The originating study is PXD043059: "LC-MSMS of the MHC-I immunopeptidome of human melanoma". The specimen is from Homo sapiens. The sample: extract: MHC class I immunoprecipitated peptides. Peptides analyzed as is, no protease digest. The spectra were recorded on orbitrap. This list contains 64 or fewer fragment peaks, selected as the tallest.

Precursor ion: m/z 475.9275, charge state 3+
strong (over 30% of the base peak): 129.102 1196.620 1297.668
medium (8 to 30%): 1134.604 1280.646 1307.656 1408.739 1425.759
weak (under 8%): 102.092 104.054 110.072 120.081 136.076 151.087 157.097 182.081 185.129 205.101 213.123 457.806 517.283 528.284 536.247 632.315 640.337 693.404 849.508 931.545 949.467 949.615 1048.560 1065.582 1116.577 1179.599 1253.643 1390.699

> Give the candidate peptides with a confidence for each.
KTMSERLKNRY
Assignment confidence: 99%
Other candidates: nothing close

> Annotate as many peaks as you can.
{"M immonium": 104.054, "Y immonium": 136.076, "y1": 182.081, "b2-NH3": 213.123, "y10-H2O 2+": 640.337, "y5": 693.404, "y6": 849.508, "y8-NH3": 1048.560, "y8": 1065.582, "y9-NH3": 1179.599, "y9": 1196.620, "y10-NH3": 1280.646, "y10": 1297.668, "precursor": 1425.759}

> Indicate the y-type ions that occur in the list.
y1, y5, y6, y8, y9 and y10.

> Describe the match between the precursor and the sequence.
The computed m/z is 475.9259; the error is therefore +3.4 ppm.

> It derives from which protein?
Histone acetyltransferase KAT2B (KAT2B, Q92831), residues 771 to 781.